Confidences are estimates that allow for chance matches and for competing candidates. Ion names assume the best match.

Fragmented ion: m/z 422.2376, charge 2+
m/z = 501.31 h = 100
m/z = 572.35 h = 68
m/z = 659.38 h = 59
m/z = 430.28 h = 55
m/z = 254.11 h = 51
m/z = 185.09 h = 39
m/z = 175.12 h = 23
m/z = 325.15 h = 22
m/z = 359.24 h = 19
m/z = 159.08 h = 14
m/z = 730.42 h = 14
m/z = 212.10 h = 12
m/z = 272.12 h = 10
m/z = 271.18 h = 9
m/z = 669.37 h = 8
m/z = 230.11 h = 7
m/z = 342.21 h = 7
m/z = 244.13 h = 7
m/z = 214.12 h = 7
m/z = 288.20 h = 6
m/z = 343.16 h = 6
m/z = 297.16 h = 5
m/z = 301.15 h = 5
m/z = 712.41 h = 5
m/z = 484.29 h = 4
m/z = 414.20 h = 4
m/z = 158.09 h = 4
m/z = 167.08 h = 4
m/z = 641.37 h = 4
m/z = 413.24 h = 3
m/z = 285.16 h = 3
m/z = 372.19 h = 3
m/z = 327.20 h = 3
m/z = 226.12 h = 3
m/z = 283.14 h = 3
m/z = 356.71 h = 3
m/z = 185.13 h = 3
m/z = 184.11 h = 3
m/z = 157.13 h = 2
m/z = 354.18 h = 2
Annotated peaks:
m/z 175.12: y1
m/z 288.20: y2
m/z 359.24: y3
m/z 430.28: y4
m/z 501.31: y5
m/z 572.35: y6
m/z 659.38: y7
m/z 730.42: y8
m/z 185.09: b2
m/z 272.12: b3
m/z 343.16: b4
m/z 414.20: b5
m/z 158.09: y1-NH3
m/z 271.18: y2-NH3
m/z 342.21: y3-NH3
m/z 484.29: y5-NH3
m/z 641.37: y7-H2O
m/z 712.41: y8-H2O
m/z 356.71: y8-H2O^2+
m/z 167.08: b2-H2O
m/z 254.11: b3-H2O
m/z 325.15: b4-H2O
m/z 244.13: a3
m/z 157.13: internal-AL-CO
m/z 159.08: internal-AS
m/z 185.13: internal-AL
m/z 212.10: internal-ASA-H2O
m/z 214.12: internal-AAA
m/z 230.11: internal-ASA
m/z 285.16: internal-AAAA
m/z 301.15: internal-ASAA
m/z 327.20: internal-AAAL
Putative peptide: [+42.0106]-AASAAAALR
Posterior probability: 99%
Modified residues: acetylation on the N-terminus
Monoisotopic mass: 842.4610 Da
Precursor mass error: -0.4 ppm
Neutral mass: 842.461 Da

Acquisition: Derived from Chlamydomonas reinhardtii. Sample conditions: material: cells; extract: N-terminal peptides enriched by strong cation exchange; mix: wild type (light label) and metacaspase mutant (heavy label). Digestion enzyme: trypsin. The instrument was Q Exactive HF, and the fragmentation method was HCD.